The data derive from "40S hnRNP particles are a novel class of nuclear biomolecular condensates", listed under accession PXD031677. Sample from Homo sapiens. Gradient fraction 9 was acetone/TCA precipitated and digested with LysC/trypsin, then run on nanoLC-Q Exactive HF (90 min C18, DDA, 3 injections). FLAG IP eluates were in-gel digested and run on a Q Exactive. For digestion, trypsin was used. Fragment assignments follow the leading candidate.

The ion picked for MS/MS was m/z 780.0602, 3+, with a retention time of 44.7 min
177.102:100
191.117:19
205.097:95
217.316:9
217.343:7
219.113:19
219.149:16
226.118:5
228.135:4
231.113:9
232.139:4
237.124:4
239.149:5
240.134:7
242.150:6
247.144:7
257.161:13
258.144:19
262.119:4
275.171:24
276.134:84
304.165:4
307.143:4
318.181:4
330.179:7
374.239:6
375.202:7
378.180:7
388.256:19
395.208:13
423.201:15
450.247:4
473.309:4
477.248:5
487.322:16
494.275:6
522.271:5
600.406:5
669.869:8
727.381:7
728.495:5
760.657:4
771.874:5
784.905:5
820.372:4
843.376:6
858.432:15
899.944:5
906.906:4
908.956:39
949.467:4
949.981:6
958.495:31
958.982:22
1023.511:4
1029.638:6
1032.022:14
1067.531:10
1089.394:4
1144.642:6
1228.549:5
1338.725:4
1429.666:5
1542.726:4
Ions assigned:
  177.102 a2
  205.097 b2
  276.134 b3
  908.956 y15++
  958.495 y16++
  275.171 y2
  219.113 FA internal
  258.144 y2-NH3
  191.117 FA-CO internal
  388.256 y3
  487.322 y4
  219.149 FV-CO internal
  858.432 y14++
  423.201 b4
  1032.022 y17++
  395.208 a4
  257.161 y2-H2O
  1067.531 y18++
  669.869 y11++
  727.381 y12++
  247.144 FV internal
  949.981 y16-NH3++
  494.275 a5
  1144.642 y10
  1029.638 y9
  242.150 IQ internal
  728.495 y6
  522.271 b5
  899.944 y15-H2O++
  784.905 y13++
  600.406 y5
  318.181 AFV internal
  1023.511 b18-H2O++
  1338.725 y11
First choice: GFAFVTFDDH[+57.0215]DSVDKIVIQK (85%); alternatively other (15%)
Modifications: carbamidomethylation on H10 | Monoisotopic mass: 2337.1641 Da | Cleavages seen: 15 of 19 | Order not fixed by the main ion series: G1-F2, S12-D14, Q19-K20